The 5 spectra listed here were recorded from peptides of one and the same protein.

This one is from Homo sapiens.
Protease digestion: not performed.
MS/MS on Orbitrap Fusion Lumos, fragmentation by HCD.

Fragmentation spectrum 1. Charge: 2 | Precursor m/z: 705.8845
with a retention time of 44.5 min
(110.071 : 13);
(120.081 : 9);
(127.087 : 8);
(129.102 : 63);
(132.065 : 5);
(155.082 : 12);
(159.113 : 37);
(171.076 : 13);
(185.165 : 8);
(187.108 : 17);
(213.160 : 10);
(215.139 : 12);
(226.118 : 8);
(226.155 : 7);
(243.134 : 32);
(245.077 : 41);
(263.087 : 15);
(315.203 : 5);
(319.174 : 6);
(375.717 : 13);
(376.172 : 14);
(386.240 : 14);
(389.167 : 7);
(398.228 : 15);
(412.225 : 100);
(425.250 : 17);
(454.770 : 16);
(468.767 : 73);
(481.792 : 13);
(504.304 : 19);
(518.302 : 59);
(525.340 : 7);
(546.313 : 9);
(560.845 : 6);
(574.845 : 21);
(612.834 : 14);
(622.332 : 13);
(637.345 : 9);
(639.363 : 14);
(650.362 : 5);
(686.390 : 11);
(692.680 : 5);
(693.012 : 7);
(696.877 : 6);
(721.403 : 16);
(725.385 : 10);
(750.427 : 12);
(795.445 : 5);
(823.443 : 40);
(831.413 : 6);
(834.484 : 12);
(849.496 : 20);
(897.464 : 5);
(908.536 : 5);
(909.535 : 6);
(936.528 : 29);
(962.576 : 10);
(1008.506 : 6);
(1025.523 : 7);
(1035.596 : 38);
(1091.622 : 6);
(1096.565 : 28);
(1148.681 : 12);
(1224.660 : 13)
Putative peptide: SVKAQTAHIVLED
Confidence: 99%
Peak assignments: 110.071 (Imm-H), 159.113 (a2), 185.165 (int(IV-CO)), 187.108 (b2), 213.160 (int(IV)), 215.139 (int(LE-CO)), 243.134 (int(LE)), 245.077 (y2-H2O), 263.087 (y2), 315.203 (b3), 376.172 (y3), 386.240 (b4), 412.225 (b8(2+)), 468.767 (b9(2+)), 518.302 (b10(2+)), 574.845 (b11(2+)), 612.834 (y11(2+)), 639.363 (b12(2+)), 686.390 (b7), 696.877 (parent-H2O(2+)), 725.385 (y6), 795.445 (a8), 823.443 (b8), 897.464 (y8), 908.536 (a9), 909.535 (a9+i), 936.528 (b9), 1008.506 (y9-NH3), 1025.523 (y9), 1035.596 (b10), 1096.565 (y10), 1148.681 (b11), 1224.660 (y11)

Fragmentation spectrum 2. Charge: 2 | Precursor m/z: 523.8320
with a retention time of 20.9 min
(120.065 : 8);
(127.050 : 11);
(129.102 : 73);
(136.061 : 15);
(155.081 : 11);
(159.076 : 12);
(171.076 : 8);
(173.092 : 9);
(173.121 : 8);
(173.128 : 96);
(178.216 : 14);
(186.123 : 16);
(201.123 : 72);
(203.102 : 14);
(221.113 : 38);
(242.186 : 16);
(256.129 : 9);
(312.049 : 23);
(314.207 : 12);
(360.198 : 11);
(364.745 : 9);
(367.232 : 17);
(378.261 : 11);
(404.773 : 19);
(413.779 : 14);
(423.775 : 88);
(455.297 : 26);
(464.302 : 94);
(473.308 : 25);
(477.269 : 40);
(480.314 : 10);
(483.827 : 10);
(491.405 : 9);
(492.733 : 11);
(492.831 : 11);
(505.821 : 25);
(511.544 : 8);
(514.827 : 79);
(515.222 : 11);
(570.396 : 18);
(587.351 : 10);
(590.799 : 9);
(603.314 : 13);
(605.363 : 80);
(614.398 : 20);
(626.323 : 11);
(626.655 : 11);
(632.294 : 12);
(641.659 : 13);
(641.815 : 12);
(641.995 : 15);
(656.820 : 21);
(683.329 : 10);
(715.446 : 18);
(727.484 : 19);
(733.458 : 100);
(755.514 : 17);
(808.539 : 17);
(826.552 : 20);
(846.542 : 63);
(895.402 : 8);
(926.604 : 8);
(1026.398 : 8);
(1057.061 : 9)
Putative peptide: SLIKKGKATT
Confidence: 99%
Peak assignments: 120.065 (y1), 155.081 (int(AT-H2O)), 173.092 (int(AT)), 173.128 (a2), 186.123 (int(KG)), 201.123 (b2), 203.102 (y2-H2O), 221.113 (y2), 242.186 (int(IK)), 314.207 (b3), 367.232 (y7(2+)), 378.261 (b7(2+)), 404.773 (b8-H2O(2+)), 413.779 (b8(2+)), 423.775 (y8(2+)), 455.297 (b9-H2O(2+)), 464.302 (b9(2+)), 477.269 (y5), 480.314 (y9(2+)), 514.827 (parent-H2O(2+)), 570.396 (b5), 587.351 (y6-H2O), 605.363 (y6), 715.446 (y7-H2O), 733.458 (y7), 755.514 (b7), 808.539 (b8-H2O), 826.552 (b8), 846.542 (y8)

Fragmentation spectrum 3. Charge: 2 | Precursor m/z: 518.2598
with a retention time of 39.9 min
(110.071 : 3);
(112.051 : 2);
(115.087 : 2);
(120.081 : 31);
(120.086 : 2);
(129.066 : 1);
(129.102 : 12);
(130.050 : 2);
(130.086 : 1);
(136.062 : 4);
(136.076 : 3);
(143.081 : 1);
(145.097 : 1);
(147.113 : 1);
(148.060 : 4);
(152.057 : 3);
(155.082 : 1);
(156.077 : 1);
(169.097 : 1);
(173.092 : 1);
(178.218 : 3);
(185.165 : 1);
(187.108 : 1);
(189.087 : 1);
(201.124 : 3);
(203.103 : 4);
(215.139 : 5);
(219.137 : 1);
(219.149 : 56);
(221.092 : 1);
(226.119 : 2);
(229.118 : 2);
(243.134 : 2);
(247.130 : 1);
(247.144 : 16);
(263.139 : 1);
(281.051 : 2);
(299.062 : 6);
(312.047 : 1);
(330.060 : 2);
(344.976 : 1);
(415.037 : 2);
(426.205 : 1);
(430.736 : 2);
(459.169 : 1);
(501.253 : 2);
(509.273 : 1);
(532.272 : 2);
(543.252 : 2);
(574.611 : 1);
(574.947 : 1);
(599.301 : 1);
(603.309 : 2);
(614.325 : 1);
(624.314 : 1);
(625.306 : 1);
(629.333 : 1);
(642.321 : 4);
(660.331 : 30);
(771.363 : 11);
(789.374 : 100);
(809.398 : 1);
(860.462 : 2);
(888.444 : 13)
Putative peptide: FVEGAREVE
Confidence: 99%
Peak assignments: 120.081 (Imm-F), 129.066 (int(GA)), 130.050 (y1-H2O), 148.060 (y1), 219.149 (a2), 229.118 (y2-H2O), 247.130 (y2), 247.144 (b2), 532.272 (y4), 603.309 (y5), 642.321 (y6-H2O), 660.331 (y6), 771.363 (y7-H2O)

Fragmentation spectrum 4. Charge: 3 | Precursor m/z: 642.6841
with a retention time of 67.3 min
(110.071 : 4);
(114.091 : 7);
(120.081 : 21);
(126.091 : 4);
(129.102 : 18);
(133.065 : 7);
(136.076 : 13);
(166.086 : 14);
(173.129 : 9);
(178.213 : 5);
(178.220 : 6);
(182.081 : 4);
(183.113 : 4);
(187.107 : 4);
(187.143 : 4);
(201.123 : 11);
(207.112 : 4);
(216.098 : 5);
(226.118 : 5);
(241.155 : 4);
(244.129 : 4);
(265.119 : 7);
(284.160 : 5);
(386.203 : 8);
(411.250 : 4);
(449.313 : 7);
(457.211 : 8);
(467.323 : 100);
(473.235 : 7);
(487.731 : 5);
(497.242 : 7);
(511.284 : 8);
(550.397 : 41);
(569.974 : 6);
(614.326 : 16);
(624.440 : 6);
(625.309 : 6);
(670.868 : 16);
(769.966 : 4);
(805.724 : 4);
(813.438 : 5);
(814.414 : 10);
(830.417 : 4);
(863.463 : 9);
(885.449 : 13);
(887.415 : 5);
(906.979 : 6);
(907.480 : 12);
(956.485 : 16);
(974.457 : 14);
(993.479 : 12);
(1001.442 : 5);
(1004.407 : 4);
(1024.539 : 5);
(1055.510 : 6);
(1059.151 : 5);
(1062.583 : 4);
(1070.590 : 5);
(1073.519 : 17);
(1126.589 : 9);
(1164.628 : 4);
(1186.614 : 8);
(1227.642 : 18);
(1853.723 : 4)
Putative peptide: ISTGNLITGLAAGAKTYKM[Oxidation]
Confidence: 99%
Peak assignments: 136.076 (Imm-Y), 173.129 (a2), 183.113 (b2-H2O), 201.123 (b2), 284.160 (b3-H2O), 386.203 (int(TGNL)), 457.211 (y3), 473.235 (b5), 614.326 (y12(2+)), 670.868 (y13(2+)), 814.414 (y7), 863.463 (y17(2+)), 885.449 (y8), 906.979 (y18(2+)), 907.480 (y18(2+)+i), 956.485 (y9), 1126.589 (y11), 1227.642 (y12)

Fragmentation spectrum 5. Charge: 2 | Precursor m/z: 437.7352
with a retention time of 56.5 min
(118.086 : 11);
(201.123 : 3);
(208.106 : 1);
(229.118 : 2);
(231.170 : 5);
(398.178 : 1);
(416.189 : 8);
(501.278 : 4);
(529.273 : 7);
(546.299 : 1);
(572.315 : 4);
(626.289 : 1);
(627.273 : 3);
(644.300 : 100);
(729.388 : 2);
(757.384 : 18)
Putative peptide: RDGSIDLV
Confidence: 99%
Peak assignments: 118.086 (y1), 201.123 (int(SI)), 229.118 (int(ID)), 231.170 (y2), 398.178 (b4-H2O), 416.189 (b4), 501.278 (a5), 529.273 (b5), 626.289 (b6-H2O), 627.273 (b6-NH3), 644.300 (b6), 729.388 (a7), 757.384 (b7)

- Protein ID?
  Carbamoyl-phosphate synthase [ammonia], mitochondrial (CPS1, P31327).

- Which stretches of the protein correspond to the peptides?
  SVKAQTAHIVLED (40-52), ISTGNLITGLAAGAKTYKM (293-311), SLIKKGKATT (396-405), FVEGAREVE (1169-1177), RDGSIDLV (1428-1435).

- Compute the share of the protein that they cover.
  Residues covered: 59; residues in the protein: 1500; coverage: 4%.